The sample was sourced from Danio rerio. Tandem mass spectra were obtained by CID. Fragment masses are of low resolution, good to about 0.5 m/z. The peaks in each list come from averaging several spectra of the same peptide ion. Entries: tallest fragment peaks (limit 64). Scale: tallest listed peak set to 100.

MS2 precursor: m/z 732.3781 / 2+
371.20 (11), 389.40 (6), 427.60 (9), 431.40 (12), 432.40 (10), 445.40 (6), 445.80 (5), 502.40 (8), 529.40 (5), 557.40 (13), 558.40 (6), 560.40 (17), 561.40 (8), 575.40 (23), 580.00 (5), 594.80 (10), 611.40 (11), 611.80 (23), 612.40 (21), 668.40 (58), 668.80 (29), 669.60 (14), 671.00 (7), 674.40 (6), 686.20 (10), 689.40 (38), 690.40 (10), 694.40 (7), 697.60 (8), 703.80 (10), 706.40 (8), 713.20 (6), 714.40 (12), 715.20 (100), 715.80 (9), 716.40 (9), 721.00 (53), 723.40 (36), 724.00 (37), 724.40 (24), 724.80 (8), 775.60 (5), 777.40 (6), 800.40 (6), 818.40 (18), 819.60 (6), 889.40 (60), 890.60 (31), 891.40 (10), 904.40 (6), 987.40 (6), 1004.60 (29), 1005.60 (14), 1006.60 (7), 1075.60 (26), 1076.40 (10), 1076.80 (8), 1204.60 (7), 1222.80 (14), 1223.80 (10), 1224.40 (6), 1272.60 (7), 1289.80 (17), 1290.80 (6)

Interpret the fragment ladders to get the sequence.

From precursor m/z 732.3781 and charge 2+, the neutral mass comes to 1462.742 Da.

y ions in order from the C-terminus, measured from water plus a proton (19.018):
y ion 431.40: +412.38 = a gap of unknown composition
y ion 560.40: +129.00 = E
y ion 689.40: +129.00 = E
y ion 818.40: +129.00 = E
y ion 889.40: +71.00 = A
y ion 1004.60: +115.20 = D
y ion 1075.60: +71.00 = A
y ion 1222.80: +147.20 = F
The whole peptide (MH+) lies 240.95 above the last y ion, matching a gap (could be K/Q + L/I, in either order)

b ions in order from the N-terminus, measured from a proton (1.007):
b ion 389.40: +388.39 = a gap of unknown composition
b ion 575.40: +186.00 = a gap (could be W, or A + D, or E + G, or S + V, in either order)
b ion 775.60: +200.20 = a gap (could be A + E, or C + P, or L/I + S, or T + V, in either order)
b ion 904.40: +128.80 = E
b ion 1289.80: +385.40 = a gap of unknown composition
From the end of the b ladder to the whole peptide (MH+, less water): 155.94 = R

Across the two ladders, b 1289.80 to the complement of y 431.40: 256.44 = maybe K/Q + K/Q

These singly charged ions give only part of the sequence: [240.95 Da]FADAEEE[256.44 Da]R.

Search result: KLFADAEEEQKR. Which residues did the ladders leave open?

240.95: KL, 241.179 by calculation
256.44: QK, 256.154 by calculation
Total: 1462.742 Da calculated, 1462.742 Da from the precursor.

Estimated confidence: very high
Peaks accounted for: 889.40 -> y7, 668.40 -> y11²⁺, 689.40 -> y5, 723.40 -> prec-H2O²⁺, 890.60 -> y7 13C, 1004.60 -> y8, 1075.60 -> y9, 611.80 -> y10²⁺, 575.40 -> b5, 818.40 -> y6, 1289.80 -> b11, 560.40 -> y4, 1005.60 -> y8 13C, 1222.80 -> y10, 557.40 -> b5-H2O, 431.40 -> y3, 1076.40 -> y9 13C, 1223.80 -> y10 13C, 690.40 -> y5 13C, 561.40 -> y4 13C, 1204.60 -> y10-H2O, 1272.60 -> b11-NH3, 800.40 -> y6-H2O, 904.40 -> b8, 389.40 -> b3, 1290.80 -> b11 13C, 819.60 -> y6 13C, 445.40 -> y7²⁺, 775.60 -> b7, 529.40 -> y9-H2O²⁺